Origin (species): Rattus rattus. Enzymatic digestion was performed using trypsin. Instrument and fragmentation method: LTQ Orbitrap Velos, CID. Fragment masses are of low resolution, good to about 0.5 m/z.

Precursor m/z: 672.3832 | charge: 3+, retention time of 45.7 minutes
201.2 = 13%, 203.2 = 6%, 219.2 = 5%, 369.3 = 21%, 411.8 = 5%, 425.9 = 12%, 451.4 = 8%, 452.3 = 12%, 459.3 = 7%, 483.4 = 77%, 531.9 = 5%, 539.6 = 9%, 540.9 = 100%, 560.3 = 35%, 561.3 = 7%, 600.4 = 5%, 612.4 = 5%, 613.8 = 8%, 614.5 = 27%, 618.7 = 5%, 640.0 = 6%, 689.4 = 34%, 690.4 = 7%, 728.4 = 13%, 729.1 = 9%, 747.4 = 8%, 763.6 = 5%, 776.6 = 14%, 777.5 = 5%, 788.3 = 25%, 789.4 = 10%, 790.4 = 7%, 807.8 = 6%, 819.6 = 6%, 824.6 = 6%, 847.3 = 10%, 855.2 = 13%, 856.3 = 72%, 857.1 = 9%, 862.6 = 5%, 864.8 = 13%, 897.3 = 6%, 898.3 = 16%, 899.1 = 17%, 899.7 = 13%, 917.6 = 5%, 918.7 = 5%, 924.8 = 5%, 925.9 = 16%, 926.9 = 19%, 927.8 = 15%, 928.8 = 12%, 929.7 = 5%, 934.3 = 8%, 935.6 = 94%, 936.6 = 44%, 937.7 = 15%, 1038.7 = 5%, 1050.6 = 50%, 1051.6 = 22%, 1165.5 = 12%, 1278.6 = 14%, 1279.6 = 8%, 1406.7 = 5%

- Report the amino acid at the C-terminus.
  Arginine, symbol R.

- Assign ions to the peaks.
  459.3 y4
560.3 y5
689.4 y6
788.3 y7
935.6 y8
1050.6 y9
1165.5 y10
1278.6 y11
640.0 y11^2+
369.3 b1^2+
425.9 b2^2+
483.4 b3^2+
540.9 b4^2+
614.5 b5^2+
728.4 b7^2+
807.8 b9^2+
864.8 b10^2+
917.6 y8-H2O
561.3 y5 M+1
690.4 y6 M+1
789.4 y7 M+1
936.6 y8 M+1
1051.6 y9 M+1
1279.6 y11 M+1

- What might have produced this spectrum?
  [+304.2054]-K[+304.2054]LDDFVETGNIR
Confidence: 99%

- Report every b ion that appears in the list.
  b1, b2, b3, b4, b5, b7, b9 and b10.

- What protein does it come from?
  Lysosome membrane protein 2 (Scarb2, P27615, Rattus norvegicus), residues 391 to 402.